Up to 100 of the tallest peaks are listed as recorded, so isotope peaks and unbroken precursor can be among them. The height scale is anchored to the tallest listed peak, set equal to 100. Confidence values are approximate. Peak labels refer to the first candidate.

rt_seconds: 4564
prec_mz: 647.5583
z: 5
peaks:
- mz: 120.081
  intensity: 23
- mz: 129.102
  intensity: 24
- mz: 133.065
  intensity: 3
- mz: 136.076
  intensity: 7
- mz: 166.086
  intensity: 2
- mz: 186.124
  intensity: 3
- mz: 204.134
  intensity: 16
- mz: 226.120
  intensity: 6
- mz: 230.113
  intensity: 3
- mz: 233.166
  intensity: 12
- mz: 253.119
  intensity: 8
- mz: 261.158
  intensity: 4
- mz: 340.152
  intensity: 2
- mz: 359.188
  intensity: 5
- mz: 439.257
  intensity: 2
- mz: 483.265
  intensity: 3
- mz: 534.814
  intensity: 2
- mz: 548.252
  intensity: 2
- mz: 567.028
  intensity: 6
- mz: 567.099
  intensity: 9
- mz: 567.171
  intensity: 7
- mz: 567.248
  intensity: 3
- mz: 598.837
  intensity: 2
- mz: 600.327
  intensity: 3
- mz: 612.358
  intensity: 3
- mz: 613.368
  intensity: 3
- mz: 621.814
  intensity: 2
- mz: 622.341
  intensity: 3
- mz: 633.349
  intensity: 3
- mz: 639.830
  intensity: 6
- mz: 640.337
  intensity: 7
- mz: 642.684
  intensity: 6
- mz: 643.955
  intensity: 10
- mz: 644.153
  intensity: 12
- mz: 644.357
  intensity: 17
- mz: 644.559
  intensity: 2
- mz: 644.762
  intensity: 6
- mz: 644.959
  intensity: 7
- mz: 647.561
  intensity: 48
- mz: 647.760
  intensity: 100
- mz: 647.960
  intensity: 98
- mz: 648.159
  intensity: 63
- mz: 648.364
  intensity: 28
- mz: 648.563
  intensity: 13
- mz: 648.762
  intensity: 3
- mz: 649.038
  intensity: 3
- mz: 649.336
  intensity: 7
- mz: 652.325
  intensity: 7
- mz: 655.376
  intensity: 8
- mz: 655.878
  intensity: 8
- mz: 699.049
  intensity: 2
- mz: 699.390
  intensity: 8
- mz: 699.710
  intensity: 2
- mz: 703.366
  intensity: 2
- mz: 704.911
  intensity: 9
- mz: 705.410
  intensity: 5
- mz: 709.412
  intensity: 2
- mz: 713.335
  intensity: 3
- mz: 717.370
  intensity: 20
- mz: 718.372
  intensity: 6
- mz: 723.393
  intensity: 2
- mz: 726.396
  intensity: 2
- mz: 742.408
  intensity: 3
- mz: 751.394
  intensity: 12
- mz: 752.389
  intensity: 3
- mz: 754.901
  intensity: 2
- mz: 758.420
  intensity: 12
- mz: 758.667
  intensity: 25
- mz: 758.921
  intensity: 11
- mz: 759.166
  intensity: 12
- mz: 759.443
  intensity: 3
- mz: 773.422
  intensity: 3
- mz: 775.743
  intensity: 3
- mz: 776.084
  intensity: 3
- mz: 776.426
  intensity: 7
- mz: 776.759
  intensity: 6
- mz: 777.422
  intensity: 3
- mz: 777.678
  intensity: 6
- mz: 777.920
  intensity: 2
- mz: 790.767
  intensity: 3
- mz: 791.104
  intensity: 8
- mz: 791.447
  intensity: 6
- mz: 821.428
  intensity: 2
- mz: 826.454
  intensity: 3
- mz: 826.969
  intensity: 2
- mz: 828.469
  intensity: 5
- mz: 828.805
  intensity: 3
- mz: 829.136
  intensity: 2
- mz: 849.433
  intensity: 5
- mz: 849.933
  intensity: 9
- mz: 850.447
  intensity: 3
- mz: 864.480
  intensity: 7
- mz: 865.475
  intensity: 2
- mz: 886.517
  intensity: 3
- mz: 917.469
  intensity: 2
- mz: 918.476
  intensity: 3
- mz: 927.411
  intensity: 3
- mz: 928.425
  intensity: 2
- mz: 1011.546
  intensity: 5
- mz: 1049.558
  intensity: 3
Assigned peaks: y2 at 204.13, y7 at 826.45, y10++ at 598.84, y11++ at 655.38, y12++ at 704.91, y19+++ at 699.05, y21+++ at 790.77, y22+++ at 828.47, b6 at 652.33, b7 at 751.39, b8 at 864.48, b9 at 1011.55, b16++ at 849.43, y1-H2O at 129.10, y2-H2O at 186.12, a7 at 723.39, precursor-H2O^5 at 643.96, precursor-NH3^5 at 644.15, precursor^5 at 647.56, int. AAS at 230.11, immonium F at 120.08, precursor-NH3^5 iso1 at 644.36, precursor-NH3^5 iso2 at 644.56, precursor-NH3^5 iso3 at 644.76, precursor^5 iso1 at 647.76, precursor^5 iso2 at 647.96, precursor^5 iso3 at 648.16, y11++ iso1 at 655.88, y12++ iso1 at 705.41, y21+++ iso1 at 791.10, y22+++ iso1 at 828.81, y22+++ iso2 at 829.14, b16++ iso1 at 849.93, b8 iso1 at 865.48
Candidates:
1. SRGFGFVLFKDAASVDKVLELKEHKLDGK | very likely
Mods: none
Formula: C148H237N39O42
Calculated mass: 3232.7608 Da
Precursor mass error: -1.8 ppm
Matched intensity: 60%
Cleavages seen: 11 of 28
Protein: Heterogeneous nuclear ribonucleoprotein D-like (HNRNPDL, O14979)
Order not shown by the fragments: S1-F6, D11-D16, E20-K22, E23-D27, G28-K29

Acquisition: The sample derives from Homo sapiens. Conditions of this sample: strain: Jurkat; extract: K-GG peptide immunoprecipitation; method: SILAC triple labelling (light/medium/heavy), basic reversed-phase fractionation; fraction: basic reversed-phase fraction 1. The digestion used trypsin. For these spectra the fragmentation method was HCD.